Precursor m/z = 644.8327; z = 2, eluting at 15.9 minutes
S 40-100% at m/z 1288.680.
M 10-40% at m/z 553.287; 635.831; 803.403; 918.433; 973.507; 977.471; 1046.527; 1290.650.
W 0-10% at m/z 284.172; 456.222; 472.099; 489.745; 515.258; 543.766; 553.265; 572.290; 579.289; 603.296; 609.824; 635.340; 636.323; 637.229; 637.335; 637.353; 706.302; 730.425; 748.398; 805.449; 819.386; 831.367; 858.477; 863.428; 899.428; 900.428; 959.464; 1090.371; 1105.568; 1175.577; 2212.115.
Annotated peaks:
ion	m/z
y4+	456.222
y9-NH3++	515.258
y10-H2O++	579.289
y5+	603.296
precursor-H2O++	635.831
precursor-NH3++	636.323
y7+	803.403
y8-H2O+	900.428
y8+	918.433
y9+	1046.527
y10+	1175.577
Top candidate: IEKDSLFHDGK
Assignment confidence: secure
Also possible: -
Modifications: none
Elemental formula: C57H89N15O19
Mass error: +3.8 ppm
Bond coverage: 6 of 10
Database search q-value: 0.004
Measured neutral mass: 1287.651 Da

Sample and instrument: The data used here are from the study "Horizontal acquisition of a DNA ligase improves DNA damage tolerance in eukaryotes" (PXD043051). Sampled organism(s): Adineta vaga. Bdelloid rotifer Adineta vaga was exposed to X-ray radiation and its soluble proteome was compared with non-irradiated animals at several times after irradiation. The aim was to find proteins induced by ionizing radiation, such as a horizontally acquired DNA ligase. Experimental condition: material: whole animal soluble protein extract. Proteolysis was carried out with trypsin. Acquisition instrument: timsTOF Pro.